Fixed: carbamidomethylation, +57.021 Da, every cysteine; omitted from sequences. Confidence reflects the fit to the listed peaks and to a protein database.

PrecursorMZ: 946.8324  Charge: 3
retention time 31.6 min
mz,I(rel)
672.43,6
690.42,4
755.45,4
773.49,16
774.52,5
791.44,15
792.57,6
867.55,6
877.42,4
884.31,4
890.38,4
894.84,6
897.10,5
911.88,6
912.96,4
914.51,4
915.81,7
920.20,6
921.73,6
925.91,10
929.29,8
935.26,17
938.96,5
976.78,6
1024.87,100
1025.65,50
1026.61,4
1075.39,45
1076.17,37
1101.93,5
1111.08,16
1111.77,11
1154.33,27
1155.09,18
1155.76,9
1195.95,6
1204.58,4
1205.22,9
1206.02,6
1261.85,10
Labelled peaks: 921.73 -> y8+, 867.55 -> y18++, 1024.87 -> y21++ +PGC, 1075.39 -> y22++ +T, 1111.08 -> y23++ +A, 1154.33 -> y24++ +S, 1204.58 -> y25++ +T, 690.42 -> b7+, 791.44 -> b8+ +T, 672.43 -> b7-H2O+, 792.57 -> b8+ 13C
Shortlist:
1. VAM(ox)ITSATPGCGGGTGPITTALLAQHVIK (prob. 0.90)
Modified residues: oxidation on M3; Molecular formula: C122H208N34O39S2; Cleavages seen: 7 of 28; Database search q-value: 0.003; Protein: Bifunctional protein FolD (folD, A0AAC9QSF5); Protein positions: 264-292; Order taken from the database: V1-I4, P9-C11, G12-A21, L22-K29

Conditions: The biological source of the sample is Eubacterium limosum. Conditions of this sample: strain: ATCC 8486; material: cells; medium: defined medium with 50 mM proline betaine; treatment: growth substrate proline betaine. Proteins were subjected to digestion with trypsin. Data were collected on Orbitrap Fusion. Expect fragment mass errors of up to 0.5 m/z.